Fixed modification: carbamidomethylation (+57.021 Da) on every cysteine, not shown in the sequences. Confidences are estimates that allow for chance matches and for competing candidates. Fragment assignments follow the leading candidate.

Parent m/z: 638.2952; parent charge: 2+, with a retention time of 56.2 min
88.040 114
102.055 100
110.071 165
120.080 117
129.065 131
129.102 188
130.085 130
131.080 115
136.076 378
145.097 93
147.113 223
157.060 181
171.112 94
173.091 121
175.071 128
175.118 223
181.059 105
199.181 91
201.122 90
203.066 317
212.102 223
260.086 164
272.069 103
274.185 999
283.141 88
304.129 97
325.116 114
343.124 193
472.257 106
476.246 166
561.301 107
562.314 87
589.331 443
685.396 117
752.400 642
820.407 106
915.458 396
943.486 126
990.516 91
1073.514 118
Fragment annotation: y1 175.12, y2 274.19, y4 476.25, y5 589.33, y6 752.40, y7 915.46, y9 1073.51, b2 203.07, b3 260.09, b4-H2O 343.12, a2 175.07, internal-LS 201.12, imm D 88.04, imm Y 136.08
Best candidate: SDGTYYLSDVR, probability 0.99
Modified residues: none; Formula: C55H82N14O21; Monoisotopic mass: 1274.5779 Da; Precursor error: -1.6 ppm; Bonds covered: 8 of 10; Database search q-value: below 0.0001; Protein: High-affinity glucose transporter HXT2 (HXT2, P23585); Measured neutral mass: 1274.576 Da; Residues the ladder does not order: S1-D2, S8-D9

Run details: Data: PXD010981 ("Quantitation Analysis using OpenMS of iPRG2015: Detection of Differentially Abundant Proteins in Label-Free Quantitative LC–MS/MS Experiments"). Sample species: Saccharomyces cerevisiae. Benchmark study testing how statistical analysis affects the detection of differentially abundant proteins in label-free LC-MS/MS. Four samples with a constant yeast tryptic digest background were spiked with six proteins at different known amounts, and each sample was analysed in three acquisitions. This project holds the OpenMS analysis exported to mzTab. Sample conditions: strain: S288c (ATCC 204508); material: tryptic digest of whole cells with spiked-in protein digests; spike-in mixture: sample 1. Enzyme: trypsin. Acquired on Q Exactive with HCD.